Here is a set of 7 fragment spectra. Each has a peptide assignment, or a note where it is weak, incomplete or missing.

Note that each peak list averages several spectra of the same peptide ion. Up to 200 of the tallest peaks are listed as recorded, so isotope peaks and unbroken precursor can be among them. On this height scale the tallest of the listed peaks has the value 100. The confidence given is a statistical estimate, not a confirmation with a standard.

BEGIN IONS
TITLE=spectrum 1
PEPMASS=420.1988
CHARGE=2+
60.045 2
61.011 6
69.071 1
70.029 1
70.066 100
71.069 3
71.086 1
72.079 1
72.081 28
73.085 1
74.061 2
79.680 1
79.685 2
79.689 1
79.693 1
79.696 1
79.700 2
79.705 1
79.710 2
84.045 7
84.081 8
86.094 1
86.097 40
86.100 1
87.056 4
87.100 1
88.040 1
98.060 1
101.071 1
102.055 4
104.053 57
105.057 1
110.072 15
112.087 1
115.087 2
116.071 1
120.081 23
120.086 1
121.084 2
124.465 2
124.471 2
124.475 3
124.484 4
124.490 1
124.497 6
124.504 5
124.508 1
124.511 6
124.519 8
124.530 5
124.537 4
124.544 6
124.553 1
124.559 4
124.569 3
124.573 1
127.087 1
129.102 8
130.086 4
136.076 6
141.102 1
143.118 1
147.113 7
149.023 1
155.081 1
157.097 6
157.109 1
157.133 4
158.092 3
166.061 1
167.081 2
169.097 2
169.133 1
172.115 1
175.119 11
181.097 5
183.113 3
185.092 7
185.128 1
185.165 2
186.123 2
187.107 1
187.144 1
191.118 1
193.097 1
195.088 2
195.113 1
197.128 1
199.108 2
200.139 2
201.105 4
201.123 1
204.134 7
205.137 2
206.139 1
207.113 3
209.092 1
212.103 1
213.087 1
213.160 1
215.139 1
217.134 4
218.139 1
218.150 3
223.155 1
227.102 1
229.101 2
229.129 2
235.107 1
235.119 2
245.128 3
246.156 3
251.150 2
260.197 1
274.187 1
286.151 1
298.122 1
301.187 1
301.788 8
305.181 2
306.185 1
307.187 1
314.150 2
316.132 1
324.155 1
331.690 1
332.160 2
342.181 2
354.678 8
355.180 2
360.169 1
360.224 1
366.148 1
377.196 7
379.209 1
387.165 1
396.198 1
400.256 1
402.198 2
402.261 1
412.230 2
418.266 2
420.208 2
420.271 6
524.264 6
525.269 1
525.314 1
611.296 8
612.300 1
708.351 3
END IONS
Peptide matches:
#1 MPSFMAR: secure
Identified fragments: y1 (175.119), y2 (246.156), y3 (377.196), y4 (524.264), y5 (611.296), y6 (708.351), y6++ (354.678), b2 (229.101), b3 (316.132), y1-H2O (157.109), y1-NH3 (158.092), y2-NH3 (229.129), y3-NH3 (360.169), b3-H2O (298.122), a2 (201.105), internal-PS-CO (157.097), internal-PS-H2O (167.081), internal-PS (185.092), internal-SF-CO (207.113), internal-SF (235.107), internal-PSF-H2O (314.150), internal-PSF (332.160), internal-SFM (366.148), imm. S (60.045), imm. P (70.066), imm. M (104.053), imm. R-NH3 (112.087), imm. F (120.081), imm. P isotope (71.069), imm. M isotope (105.057), imm. F isotope (121.084), y6++ isotope (355.180), y4 isotope (525.269), y5 isotope (612.300)

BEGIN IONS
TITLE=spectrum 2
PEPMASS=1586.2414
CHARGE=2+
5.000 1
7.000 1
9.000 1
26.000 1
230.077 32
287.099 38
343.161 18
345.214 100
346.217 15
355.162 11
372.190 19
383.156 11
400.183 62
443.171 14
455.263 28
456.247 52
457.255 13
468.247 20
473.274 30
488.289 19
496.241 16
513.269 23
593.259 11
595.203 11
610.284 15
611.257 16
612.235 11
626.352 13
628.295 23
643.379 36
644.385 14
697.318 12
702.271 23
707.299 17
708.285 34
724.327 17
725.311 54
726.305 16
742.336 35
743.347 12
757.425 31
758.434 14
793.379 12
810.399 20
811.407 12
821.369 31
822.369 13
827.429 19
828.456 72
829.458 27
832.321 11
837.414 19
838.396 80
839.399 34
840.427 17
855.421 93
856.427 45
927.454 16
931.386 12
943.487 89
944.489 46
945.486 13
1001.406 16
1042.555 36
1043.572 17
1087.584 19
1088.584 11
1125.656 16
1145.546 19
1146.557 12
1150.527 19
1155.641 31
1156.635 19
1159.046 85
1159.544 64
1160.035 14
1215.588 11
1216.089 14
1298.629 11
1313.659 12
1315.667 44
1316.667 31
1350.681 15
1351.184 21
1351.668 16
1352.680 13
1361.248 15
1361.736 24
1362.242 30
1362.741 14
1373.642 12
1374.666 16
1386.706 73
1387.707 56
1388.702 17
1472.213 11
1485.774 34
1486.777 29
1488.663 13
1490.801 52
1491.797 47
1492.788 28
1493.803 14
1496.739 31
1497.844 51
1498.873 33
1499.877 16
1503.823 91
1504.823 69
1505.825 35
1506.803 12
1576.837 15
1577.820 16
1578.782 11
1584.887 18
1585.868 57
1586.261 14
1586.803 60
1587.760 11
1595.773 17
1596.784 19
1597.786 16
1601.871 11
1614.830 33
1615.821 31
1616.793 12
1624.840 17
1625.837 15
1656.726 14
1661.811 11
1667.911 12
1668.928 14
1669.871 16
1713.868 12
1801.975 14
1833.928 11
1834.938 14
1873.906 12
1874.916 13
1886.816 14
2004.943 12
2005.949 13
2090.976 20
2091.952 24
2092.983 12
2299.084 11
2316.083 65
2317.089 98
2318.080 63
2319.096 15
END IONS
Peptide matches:
#1 NDGLIDNLPQ(+0.98)GC(+57.02)C(+57.02)VEVAC(+57.02)LVDANGIQPTK: probable
Identified fragments: y3 (345.214), y4 (473.274), y6 (643.379), y7 (757.425), y8 (828.456), y9 (943.487), y10 (1042.555), y11 (1155.641), y12 (1315.667), y13 (1386.706), y14 (1485.774), y15 (1614.830), y16 (1713.868), y17 (1873.906), y19 (2090.976), y21++ (1159.046), y22++ (1215.588), b2 (230.077), b3 (287.099), b4 (400.183), b5 (513.269), b6 (628.295), b7 (742.336), b8 (855.421), y4-H2O (455.263), y4-NH3 (456.247), y6-NH3 (626.352), y12-NH3 (1298.629), y21-NH3++ (1150.527), b4-NH3 (383.156), b5-NH3 (496.241), b6-H2O (610.284), b7-H2O (724.327), b7-NH3 (725.311), b8-H2O (837.414), b8-NH3 (838.396), a4 (372.190), a8 (827.429), precursor++ (1586.261), internal-IDN (343.161), y3 isotope (346.217), y4-NH3 isotope (457.255), y6 isotope (644.385), b7-NH3 isotope (726.305), b7 isotope (743.347), y7 isotope (758.434), y8 isotope (829.458), b8-NH3 isotope (839.399), b8 isotope (856.427), y9 isotope (944.489), y9 2nd isotope (945.486), y10 isotope (1043.572), y11 isotope (1156.635), y21++ isotope (1159.544), y21++ 2nd isotope (1160.035), y22++ isotope (1216.089), y12 isotope (1316.667), y13 isotope (1387.707), y13 2nd isotope (1388.702), y14 isotope (1486.777), y15 isotope (1615.821), y17 isotope (1874.916), y19 isotope (2091.952), y19 2nd isotope (2092.983)

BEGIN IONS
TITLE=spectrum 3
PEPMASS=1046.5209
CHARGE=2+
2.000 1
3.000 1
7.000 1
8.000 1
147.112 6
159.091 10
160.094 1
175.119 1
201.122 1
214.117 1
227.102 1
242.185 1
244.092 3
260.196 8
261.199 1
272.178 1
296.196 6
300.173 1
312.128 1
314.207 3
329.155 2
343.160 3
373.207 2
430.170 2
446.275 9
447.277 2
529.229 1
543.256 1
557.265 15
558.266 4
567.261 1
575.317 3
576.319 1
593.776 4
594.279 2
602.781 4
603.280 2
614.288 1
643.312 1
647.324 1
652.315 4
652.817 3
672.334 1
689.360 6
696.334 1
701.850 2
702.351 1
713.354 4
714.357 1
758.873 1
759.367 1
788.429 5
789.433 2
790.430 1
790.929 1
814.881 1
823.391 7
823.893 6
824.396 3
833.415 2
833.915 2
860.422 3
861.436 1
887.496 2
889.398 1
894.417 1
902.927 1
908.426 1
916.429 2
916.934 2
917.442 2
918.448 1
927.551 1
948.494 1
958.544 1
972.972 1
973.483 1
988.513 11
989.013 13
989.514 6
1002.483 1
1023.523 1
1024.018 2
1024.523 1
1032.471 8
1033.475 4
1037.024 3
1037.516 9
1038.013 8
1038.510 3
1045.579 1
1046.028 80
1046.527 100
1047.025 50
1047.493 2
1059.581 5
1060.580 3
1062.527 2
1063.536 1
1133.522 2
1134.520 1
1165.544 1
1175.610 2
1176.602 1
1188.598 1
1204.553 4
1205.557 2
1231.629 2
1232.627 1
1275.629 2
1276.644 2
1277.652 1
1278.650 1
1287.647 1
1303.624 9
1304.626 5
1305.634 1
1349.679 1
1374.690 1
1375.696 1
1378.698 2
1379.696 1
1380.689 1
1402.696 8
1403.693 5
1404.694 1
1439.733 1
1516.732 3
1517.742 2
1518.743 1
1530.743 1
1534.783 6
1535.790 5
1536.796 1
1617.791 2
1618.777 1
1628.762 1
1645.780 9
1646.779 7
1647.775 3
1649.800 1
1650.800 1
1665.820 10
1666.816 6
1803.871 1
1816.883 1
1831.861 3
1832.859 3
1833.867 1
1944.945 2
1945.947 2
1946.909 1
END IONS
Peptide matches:
#1 N(+0.98)GRIDGVFGDTAVVN(+0.98)EWLK: secure
Identified fragments: y1 (147.112), y2 (260.196), y3 (446.275), y4 (575.317), b3 (329.155), b5 (557.265), b6 (614.288), b7 (713.354), b8 (860.422), b9 (917.442), b10 (1032.471), b11 (1133.522), b11++ (567.261), b12 (1204.553), b12++ (602.781), b13 (1303.624), b13++ (652.315), b14 (1402.696), b14++ (701.850), y2-H2O (242.185), y5-H2O (672.334), b3-NH3 (312.128), b7-NH3 (696.334), b12-H2O++ (593.776), b13-H2O++ (643.312), b16-H2O (1628.762), b16-H2O++ (814.881), a13 (1275.629), a14 (1374.690), precursor-H2O++ (1037.516), precursor++ (1046.527), internal-WL-CO (272.178), internal-WL (300.173), imm. W (159.091), imm. W isotope (160.094), y2 isotope (261.199), y3 isotope (447.277), b5 isotope (558.266), y4 isotope (576.319), b12-H2O++ isotope (594.279), b12++ isotope (603.280), b13++ isotope (652.817), b14++ isotope (702.351), b7 isotope (714.357), b8 isotope (861.436), b9 isotope (918.448), b10 isotope (1033.475), precursor-H2O++ isotope (1038.013), precursor-H2O++ 2nd isotope (1038.510), precursor++ isotope (1047.025), b11 isotope (1134.520), b12 isotope (1205.557), a13 isotope (1276.644), a13 2nd isotope (1277.652), a13 3rd isotope (1278.650), b13 isotope (1304.626), b13 2nd isotope (1305.634), a14 isotope (1375.696), b14 isotope (1403.693), b14 2nd isotope (1404.694)

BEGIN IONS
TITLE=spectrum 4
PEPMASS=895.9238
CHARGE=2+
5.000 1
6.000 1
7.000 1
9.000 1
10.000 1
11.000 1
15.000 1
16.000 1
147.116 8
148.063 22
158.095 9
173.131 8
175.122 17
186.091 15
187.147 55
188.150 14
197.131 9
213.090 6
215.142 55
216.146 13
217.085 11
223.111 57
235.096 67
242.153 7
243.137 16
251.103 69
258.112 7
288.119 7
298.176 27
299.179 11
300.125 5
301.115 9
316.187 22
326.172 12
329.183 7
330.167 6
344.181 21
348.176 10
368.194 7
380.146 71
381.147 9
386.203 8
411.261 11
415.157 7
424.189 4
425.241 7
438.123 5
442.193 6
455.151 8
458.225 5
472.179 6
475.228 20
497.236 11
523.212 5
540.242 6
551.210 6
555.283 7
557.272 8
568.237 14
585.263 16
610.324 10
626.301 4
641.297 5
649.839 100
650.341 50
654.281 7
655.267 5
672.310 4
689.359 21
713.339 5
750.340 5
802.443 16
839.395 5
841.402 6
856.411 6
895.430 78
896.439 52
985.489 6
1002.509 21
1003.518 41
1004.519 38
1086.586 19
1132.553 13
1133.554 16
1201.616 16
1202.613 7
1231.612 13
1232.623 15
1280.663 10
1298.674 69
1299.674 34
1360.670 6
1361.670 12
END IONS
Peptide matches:
#1 NANDGISLAQTTEGALSE: secure
Identified fragments: y1 (148.063), y2 (235.096), y3 (348.176), b2 (186.091), b3 (300.125), b4 (415.157), b5 (472.179), b6 (585.263), b7 (672.310), b9 (856.411), y2-H2O (217.085), y3-H2O (330.167), y5-H2O (458.225), b5-NH3 (455.151), b6-NH3 (568.237), b7-H2O (654.281), b7-NH3 (655.267), b9-NH3 (839.395), a2 (158.095), a6 (557.272)

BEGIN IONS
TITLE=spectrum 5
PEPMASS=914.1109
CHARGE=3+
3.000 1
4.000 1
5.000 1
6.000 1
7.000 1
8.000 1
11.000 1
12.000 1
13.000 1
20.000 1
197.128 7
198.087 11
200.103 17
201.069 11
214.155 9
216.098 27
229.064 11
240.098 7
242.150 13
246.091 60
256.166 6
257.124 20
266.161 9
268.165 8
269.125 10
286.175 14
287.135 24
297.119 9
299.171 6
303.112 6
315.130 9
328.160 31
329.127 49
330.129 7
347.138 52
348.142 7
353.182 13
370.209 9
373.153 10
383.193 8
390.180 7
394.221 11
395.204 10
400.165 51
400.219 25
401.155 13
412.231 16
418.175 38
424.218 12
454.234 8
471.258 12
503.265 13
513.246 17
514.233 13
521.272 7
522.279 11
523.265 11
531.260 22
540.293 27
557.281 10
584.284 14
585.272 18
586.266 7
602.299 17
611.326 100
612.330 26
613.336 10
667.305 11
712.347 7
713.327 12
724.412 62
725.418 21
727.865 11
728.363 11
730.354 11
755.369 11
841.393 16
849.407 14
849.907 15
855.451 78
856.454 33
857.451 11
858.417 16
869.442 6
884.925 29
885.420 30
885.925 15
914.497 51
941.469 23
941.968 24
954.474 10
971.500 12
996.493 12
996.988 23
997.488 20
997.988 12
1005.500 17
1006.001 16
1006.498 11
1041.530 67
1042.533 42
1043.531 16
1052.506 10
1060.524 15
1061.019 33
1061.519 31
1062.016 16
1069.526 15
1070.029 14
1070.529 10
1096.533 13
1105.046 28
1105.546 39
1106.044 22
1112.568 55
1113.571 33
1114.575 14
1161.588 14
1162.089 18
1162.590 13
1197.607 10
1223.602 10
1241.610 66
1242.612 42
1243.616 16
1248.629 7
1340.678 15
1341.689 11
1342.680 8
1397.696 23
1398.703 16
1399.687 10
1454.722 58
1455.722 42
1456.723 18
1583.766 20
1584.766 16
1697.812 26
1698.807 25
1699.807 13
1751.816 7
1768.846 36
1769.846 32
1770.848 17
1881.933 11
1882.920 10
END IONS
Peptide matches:
#1 MNTALAQQIAN(+0.98)EGGVEAWMIAQQHK: favoured
#2 MNTALAQQ(+0.98)IANEGGVEAWMIAQQHK: outside chance
#3 MNTALAQ(+0.98)QIANEGGVEAWMIAQQHK: outside chance
Identified fragments under the best match: y3 (412.231), y4 (540.293), y5 (611.326), y6 (724.412), y7 (855.451), y8 (1041.530), y8++ (521.272), y9 (1112.568), y10 (1241.610), y11 (1340.678), y12 (1397.696), y13 (1454.722), y13++ (727.865), y14 (1583.766), y22++ (1197.607), b2 (246.091), b3 (347.138), b4 (418.175), b5 (531.260), b6 (602.299), b7 (730.354), b8 (858.417), b9 (971.500), y2-H2O (266.161), y3-H2O (394.221), y3-NH3 (395.204), y4-H2O (522.279), y4-NH3 (523.265), y10-H2O (1223.602), y16-H2O (1751.816), y18-H2O++ (996.988), y19-H2O++ (1061.019), y20-H2O++ (1096.533), b2-NH3 (229.064), b3-H2O (329.127), b4-H2O (400.165), b5-H2O (513.246), b5-NH3 (514.233), b6-H2O (584.284), b6-NH3 (585.272), b7-H2O (712.347), b7-NH3 (713.327), b8-NH3 (841.393), b9-NH3 (954.474), a4 (390.180), a5 (503.265), internal-NT-H2O (198.087), internal-AQ (200.103), internal-QI-CO (214.155), internal-NT (216.098), internal-QI (242.150), internal-ALA (256.166), internal-QQ (257.124), internal-TAL-H2O (268.165), internal-NTA-H2O (269.125), internal-TAL (286.175), internal-NTA (287.135), internal-AQQ (328.160), internal-QQI (370.209), internal-NTAL (400.219), b3-H2O isotope (330.129), b3 isotope (348.142), b6-NH3 isotope (586.266), y5 isotope (612.330), y5 2nd isotope (613.336), y6 isotope (725.418), y13++ isotope (728.363), y7 isotope (856.454), y7 2nd isotope (857.451), y18-H2O++ isotope (997.488), y18-H2O++ 2nd isotope (997.988), y8 isotope (1042.533), y8 2nd isotope (1043.531), y19-H2O++ isotope (1061.519), y19-H2O++ 2nd isotope (1062.016), y9 isotope (1113.571), y9 2nd isotope (1114.575), y10 isotope (1242.612), y10 2nd isotope (1243.616), y11 isotope (1341.689), y11 2nd isotope (1342.680), y12 isotope (1398.703), y12 2nd isotope (1399.687), y13 isotope (1455.722), y13 2nd isotope (1456.723), y14 isotope (1584.766)

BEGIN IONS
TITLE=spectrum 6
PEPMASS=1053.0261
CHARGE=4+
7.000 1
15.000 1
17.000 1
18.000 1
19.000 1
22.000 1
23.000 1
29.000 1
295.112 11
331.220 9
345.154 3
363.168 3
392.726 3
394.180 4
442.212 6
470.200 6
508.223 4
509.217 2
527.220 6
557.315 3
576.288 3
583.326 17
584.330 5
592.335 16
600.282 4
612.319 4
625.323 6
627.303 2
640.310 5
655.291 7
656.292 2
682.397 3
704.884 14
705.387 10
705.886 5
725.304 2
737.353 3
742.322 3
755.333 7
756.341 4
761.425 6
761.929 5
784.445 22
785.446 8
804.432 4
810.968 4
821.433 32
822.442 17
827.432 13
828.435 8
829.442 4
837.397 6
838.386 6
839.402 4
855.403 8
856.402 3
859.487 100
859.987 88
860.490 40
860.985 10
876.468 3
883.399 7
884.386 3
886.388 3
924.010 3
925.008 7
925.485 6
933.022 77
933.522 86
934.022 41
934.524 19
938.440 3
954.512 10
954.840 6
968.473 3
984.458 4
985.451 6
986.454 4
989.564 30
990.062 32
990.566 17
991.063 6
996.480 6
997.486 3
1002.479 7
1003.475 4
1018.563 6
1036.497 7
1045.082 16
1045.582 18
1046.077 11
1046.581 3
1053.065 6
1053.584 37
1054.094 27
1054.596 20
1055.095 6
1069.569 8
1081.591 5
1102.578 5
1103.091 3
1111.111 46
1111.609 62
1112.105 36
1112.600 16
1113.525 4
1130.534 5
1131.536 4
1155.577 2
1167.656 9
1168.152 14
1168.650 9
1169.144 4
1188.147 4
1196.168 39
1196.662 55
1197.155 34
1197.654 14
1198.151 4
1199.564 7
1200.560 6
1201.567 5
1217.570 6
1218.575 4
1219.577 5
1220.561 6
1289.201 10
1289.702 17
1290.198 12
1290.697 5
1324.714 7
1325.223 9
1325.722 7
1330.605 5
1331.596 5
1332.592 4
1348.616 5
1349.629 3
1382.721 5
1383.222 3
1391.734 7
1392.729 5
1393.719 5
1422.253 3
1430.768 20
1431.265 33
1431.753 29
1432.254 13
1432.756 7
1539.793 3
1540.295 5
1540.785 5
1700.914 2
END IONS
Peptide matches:
#1 MYVNFSLFQ(+0.98)SMPDAWGIDQLFPVLPLEGLDQVPERR: probable
#2 MYVN(+0.98)FSLFQSMPDAWGIDQLFPVLPLEGLDQVPERR: outside chance
Identified fragments under the best match: y2 (331.220), y4 (557.315), y6 (784.445), y6++ (392.726), y9 (1069.569), y12++ (704.884), y13++ (761.425), y14++ (810.968), y15++ (859.487), y16++ (933.022), y17++ (989.564), y19++ (1111.111), y20++ (1167.656), y21++ (1196.168), y22++ (1289.201), y23++ (1324.714), y25++ (1430.768), y27++ (1539.793), b2 (295.112), b3 (394.180), b4 (508.223), b5 (655.291), b6 (742.322), b7 (855.403), b8 (1002.479), y12-NH3 (1391.734), y16-H2O++ (924.010), y18-NH3++ (1045.082), y19-NH3++ (1102.578), y25-NH3++ (1422.253), b6-NH3 (725.304), b7-H2O (837.397), b7-NH3 (838.386), b8-H2O (984.458), b8-NH3 (985.451), b9-H2O (1113.525), a5 (627.303), internal-PDAW (470.200), internal-PDAWG (527.220), internal-PLEGLD (625.323), internal-PDAWGI (640.310), b5 isotope (656.292), y12++ isotope (705.387), y12++ 2nd isotope (705.886), y13++ isotope (761.929), y6 isotope (785.446), b7-NH3 isotope (839.402), b7 isotope (856.402), y15++ isotope (859.987), y15++ 2nd isotope (860.490), y15++ 3rd isotope (860.985), y16++ isotope (933.522), y16++ 2nd isotope (934.022), y16++ 3rd isotope (934.524), b8-NH3 isotope (986.454), y17++ isotope (990.062), y17++ 2nd isotope (990.566), y17++ 3rd isotope (991.063), b8 isotope (1003.475), y18-NH3++ isotope (1045.582), y18-NH3++ 2nd isotope (1046.077), y18-NH3++ 3rd isotope (1046.581), y19-NH3++ isotope (1103.091), y19++ isotope (1111.609), y19++ 2nd isotope (1112.105), y19++ 3rd isotope (1112.600), y20++ isotope (1168.152), y20++ 2nd isotope (1168.650), y20++ 3rd isotope (1169.144), y21++ isotope (1196.662), y21++ 2nd isotope (1197.155), y21++ 3rd isotope (1197.654), y22++ isotope (1289.702), y22++ 2nd isotope (1290.198), y22++ 3rd isotope (1290.697), y23++ isotope (1325.223), y23++ 2nd isotope (1325.722), y12-NH3 isotope (1392.729), y12-NH3 2nd isotope (1393.719), y25++ isotope (1431.265), y25++ 2nd isotope (1431.753), y25++ 3rd isotope (1432.254), y27++ isotope (1540.295), y27++ 2nd isotope (1540.785)

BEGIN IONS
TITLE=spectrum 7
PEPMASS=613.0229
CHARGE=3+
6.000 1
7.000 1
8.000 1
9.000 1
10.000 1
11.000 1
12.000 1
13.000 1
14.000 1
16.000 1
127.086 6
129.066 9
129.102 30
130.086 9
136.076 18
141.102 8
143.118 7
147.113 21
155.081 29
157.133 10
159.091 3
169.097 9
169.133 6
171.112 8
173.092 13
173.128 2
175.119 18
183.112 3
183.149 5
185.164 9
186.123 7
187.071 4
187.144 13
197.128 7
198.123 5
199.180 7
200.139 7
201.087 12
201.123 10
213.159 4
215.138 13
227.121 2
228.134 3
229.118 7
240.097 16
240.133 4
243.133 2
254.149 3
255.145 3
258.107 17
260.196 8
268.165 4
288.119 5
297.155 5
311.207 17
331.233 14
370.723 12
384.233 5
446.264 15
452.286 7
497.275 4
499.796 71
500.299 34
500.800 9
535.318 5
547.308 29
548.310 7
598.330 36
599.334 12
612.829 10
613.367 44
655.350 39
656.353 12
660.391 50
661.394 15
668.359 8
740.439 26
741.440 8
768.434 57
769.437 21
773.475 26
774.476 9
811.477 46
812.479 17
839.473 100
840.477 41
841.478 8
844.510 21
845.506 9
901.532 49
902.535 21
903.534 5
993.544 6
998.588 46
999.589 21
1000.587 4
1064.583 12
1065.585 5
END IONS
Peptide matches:
#1 NIRVN(+0.98)GIAPGAILTDALK: probable
Identified fragments: y1 (147.113), y2 (260.196), y3 (331.233), y4 (446.264), y5 (547.308), y6 (660.391), y7 (773.475), y8 (844.510), y9 (901.532), y10 (998.588), y10++ (499.796), y11++ (535.318), b2 (228.134), b3 (384.233), b5 (598.330), b6 (655.350), b7 (768.434), b8 (839.473), b10 (993.544), b10++ (497.275), b11 (1064.583), y1-H2O (129.102), y1-NH3 (130.086), a2 (200.139), a7 (740.439), a8 (811.477), internal-PG-CO (127.086), internal-GA (129.066), internal-AP-CO (141.102), internal-GI-CO (143.118), internal-PG (155.081), internal-AP (169.097), internal-GI (171.112), internal-DA (187.071), internal-LT-CO (187.144), internal-LT-H2O (197.128), internal-LT (215.138), internal-TDA (288.119), internal-APGA (297.155), internal-PGAIL (452.286), y10++ isotope (500.299), y10++ 2nd isotope (500.800), y5 isotope (548.310), b5 isotope (599.334), b6 isotope (656.353), y6 isotope (661.394), a7 isotope (741.440), b7 isotope (769.437), y7 isotope (774.476), a8 isotope (812.479), b8 isotope (840.477), b8 2nd isotope (841.478), y8 isotope (845.506), y9 isotope (902.535), y9 2nd isotope (903.534), y10 isotope (999.589), y10 2nd isotope (1000.587), b11 isotope (1065.585)

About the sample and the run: The sample under study is from Escherichia coli. How were the ions fragmented? By HCD.